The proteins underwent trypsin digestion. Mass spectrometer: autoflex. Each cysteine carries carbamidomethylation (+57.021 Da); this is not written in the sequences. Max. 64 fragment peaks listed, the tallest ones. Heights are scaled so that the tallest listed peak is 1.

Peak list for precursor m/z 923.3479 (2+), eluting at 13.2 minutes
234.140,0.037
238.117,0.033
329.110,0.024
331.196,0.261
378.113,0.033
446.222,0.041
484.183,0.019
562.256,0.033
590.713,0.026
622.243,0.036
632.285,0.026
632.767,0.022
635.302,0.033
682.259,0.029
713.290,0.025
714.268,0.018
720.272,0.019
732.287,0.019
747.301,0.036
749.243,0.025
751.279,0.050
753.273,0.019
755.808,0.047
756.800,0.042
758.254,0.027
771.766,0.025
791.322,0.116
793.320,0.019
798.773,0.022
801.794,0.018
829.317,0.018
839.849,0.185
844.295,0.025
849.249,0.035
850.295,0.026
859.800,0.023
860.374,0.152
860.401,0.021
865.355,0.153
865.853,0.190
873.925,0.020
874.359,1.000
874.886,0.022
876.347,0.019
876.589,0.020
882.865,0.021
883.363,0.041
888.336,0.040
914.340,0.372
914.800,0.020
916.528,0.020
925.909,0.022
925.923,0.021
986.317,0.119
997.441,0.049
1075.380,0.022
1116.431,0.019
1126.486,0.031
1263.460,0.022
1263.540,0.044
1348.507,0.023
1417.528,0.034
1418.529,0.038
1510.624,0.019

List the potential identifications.
  S[Phospho]PASCHEHPMADDPSK (0.99)

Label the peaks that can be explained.
* 238.117 = b(3)-H3PO4
* 331.196 = y(3)
* 446.222 = y(4)
* 622.243 = b(6)-H3PO4
* 632.285 = y(6)
* 682.259 = PASCHE internal
* 747.301 = y(13)-NH3^2
* 749.243 = b(13)-H2O^2
* 751.279 = b(7)-H3PO4
* 755.808 = y(13)^2
* 758.254 = b(13)^2
* 791.322 = y(14)^2
* 839.849 = y(15)^2
* 849.249 = b(7)
* 850.295 = b(15)^2
* 860.374 = y(8)
* 874.359 = precursor-H3PO4^2
* 888.336 = b(8)-H3PO4
* 914.340 = precursor-H2O^2
* 986.317 = b(8)
* 997.441 = y(9)
* 1116.431 = b(10)-H3PO4
* 1126.486 = y(10)
* 1263.540 = y(11)
* 1417.528 = b(13)-H3PO4
* 1418.529 = b(13)-H3PO4+i

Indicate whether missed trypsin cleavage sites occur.
Missed cleavages: none.

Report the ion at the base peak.
That peak, m/z 874.359, is precursor-H3PO4^2: the whole peptide after loss of phosphoric acid.

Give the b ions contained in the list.
b7, b8, b13 and b15.